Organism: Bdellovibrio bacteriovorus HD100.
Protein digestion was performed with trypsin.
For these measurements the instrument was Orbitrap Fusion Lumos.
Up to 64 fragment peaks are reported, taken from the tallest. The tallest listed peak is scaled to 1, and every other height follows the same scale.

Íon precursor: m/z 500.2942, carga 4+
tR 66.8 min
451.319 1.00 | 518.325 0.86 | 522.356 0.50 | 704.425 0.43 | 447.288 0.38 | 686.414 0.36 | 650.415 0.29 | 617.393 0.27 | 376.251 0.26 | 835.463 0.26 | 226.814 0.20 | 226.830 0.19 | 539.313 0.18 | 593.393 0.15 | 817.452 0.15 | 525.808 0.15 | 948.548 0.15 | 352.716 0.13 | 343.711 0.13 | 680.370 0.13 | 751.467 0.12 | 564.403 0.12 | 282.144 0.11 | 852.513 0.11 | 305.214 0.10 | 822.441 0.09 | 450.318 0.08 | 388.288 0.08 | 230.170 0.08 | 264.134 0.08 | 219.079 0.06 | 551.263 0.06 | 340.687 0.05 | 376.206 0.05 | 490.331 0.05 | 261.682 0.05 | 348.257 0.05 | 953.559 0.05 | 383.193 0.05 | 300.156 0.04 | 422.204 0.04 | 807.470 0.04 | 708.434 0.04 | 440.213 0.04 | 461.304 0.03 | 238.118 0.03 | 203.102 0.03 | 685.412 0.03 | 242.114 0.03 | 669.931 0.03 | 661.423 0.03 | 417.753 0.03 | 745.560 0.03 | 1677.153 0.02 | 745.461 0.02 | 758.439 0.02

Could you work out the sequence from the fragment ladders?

The neutral mass is 1997.148 Da for the 4+ precursor at m/z 500.2942.

With water plus a proton (19.018) as the starting point, the y ladder from the C-terminus reads:
y1 451.319: +432.301 = K(+304.21)
y2 522.356: +71.037 = A
y3 593.393: +71.037 = A
y4 650.415: +57.022 = G
y5 751.467: +101.052 = T
y6 852.513: +101.046 = T
y7 953.559: +101.046 = T
From the end of the y ladder to the whole peptide (MH+): 1044.60 = unidentified residues

b series from the N-terminal end, starting value H+ (1.007):
b1 376.251: +375.244 = A with the terminal +304.21
b2 447.288: +71.037 = A
b3 518.325: +71.037 = A
b4 617.393: +99.068 = V
b5 704.425: +87.032 = S
b6 835.463: +131.038 = M
b7 948.548: +113.085 = L/I

The complement of y 953.559 lies 97.06 from b 948.548: P

The matched sequence, [TMTpro]-AAAVSMIPTTTGAAK[TMTpro], has a theoretical mass of 1997.148 Da. Telling L from I takes more than these masses.

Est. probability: 0.99
Assigned peaks:
mz,ion
203.10,int(TT)
219.08,int(SM)
261.68,y2^2
282.14,int(PTT-H2O)
300.16,int(PTT)
305.21,cleaved tag
348.26,a1
376.25,b1
417.75,y6-H2O^2
447.29,b2
451.32,y1
490.33,a3
518.33,b3
522.36,y2
525.81,y8^2
593.39,y3
617.39,b4
650.42,y4
686.41,b5-H2O
704.43,b5
751.47,y5
807.47,a6
817.45,b6-H2O
835.46,b6
852.51,y6
948.55,b7
953.56,y7